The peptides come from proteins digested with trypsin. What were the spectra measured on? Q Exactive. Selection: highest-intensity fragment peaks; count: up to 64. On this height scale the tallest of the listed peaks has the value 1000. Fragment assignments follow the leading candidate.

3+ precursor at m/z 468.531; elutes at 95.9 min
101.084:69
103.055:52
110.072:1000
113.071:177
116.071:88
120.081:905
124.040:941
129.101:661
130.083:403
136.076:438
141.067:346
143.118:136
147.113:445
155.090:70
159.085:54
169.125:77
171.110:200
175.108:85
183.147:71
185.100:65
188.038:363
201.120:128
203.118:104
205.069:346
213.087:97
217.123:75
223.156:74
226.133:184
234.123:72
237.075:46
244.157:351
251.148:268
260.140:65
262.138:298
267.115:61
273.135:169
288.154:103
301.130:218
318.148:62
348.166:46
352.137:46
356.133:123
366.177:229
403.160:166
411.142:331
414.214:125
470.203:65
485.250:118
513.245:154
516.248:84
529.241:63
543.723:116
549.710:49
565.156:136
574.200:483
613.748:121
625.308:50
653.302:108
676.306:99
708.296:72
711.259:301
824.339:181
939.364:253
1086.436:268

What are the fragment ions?
mz,ion
147.113,y1
262.138,y2
574.200,y4
711.259,y5
356.133,y5^2+
824.339,y6
939.364,y7
1086.436,y8
543.723,y8^2+
171.110,b2
318.148,b3
129.101,y1-H2O
516.248,b5-CH4SO
143.118,a2
223.156,internal LH-CO
251.148,internal LH
273.135,internal HY-CO
301.130,internal HY
366.177,internal DLH
414.214,internal LHY
513.245,internal FDLH
529.241,internal DLHY
565.156,internal HYC[Methylthio]D
110.072,imm. H
120.081,imm. F
136.076,imm. Y

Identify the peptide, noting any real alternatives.
LGM[Oxidation]FDLHYC[Methylthio]DK
ID confidence: 0.99
Other contenders: none found